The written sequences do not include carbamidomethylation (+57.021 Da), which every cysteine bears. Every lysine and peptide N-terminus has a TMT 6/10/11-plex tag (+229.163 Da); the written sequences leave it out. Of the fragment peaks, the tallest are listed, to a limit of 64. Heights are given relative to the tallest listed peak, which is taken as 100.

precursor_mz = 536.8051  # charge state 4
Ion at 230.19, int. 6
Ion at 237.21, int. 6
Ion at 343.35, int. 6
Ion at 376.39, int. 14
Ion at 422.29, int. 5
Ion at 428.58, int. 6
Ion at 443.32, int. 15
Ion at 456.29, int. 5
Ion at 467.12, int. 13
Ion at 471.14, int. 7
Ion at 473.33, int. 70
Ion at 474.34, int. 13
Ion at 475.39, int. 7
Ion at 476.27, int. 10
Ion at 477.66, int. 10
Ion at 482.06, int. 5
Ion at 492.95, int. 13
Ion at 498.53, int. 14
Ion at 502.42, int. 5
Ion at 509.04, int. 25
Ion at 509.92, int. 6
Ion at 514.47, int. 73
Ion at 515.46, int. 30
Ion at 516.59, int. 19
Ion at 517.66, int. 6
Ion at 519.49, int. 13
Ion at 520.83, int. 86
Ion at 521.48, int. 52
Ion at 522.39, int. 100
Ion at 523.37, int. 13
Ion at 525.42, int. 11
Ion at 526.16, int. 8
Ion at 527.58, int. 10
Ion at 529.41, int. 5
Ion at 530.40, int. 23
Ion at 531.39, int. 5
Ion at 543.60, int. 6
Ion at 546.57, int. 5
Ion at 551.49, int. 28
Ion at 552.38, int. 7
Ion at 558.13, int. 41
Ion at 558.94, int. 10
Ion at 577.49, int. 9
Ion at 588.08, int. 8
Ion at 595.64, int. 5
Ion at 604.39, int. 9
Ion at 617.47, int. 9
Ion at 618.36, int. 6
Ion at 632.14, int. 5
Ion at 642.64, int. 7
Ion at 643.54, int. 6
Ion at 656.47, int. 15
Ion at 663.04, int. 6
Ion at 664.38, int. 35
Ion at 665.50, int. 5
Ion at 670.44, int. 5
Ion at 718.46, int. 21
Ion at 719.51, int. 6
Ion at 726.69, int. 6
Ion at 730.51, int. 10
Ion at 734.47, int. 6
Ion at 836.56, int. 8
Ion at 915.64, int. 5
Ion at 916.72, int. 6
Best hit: LKMPDM(+15.99)HVNMPK (confidence 60%); alternatively LKM(+15.99)PDMHVNMPK (confidence 40%)
Localization is not certain.
Protein: Neuroblast differentiation-associated protein AHNAK (AHNAK, Q09666)
Taxon: Homo sapiens
Labelled peaks for the leading candidate: y1 (376.39), y2 (473.33), y3 (604.39), y4 (718.46), y6++ (477.66), y7++ (551.49), b1 (343.35), b5++ (522.39), b7++ (664.38), b9+++ (514.47), b10++ (836.56), b10+++ (558.13), y2 M+1 (474.34), y4 M+1 (719.51)

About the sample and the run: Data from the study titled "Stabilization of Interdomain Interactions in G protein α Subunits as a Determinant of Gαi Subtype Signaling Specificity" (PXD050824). The sample originates from Homo sapiens. Cleavage enzyme: trypsin. The measurements used Orbitrap Fusion as the mass spectrometer and CID for fragmentation. Expect fragment mass errors of up to 0.5 m/z.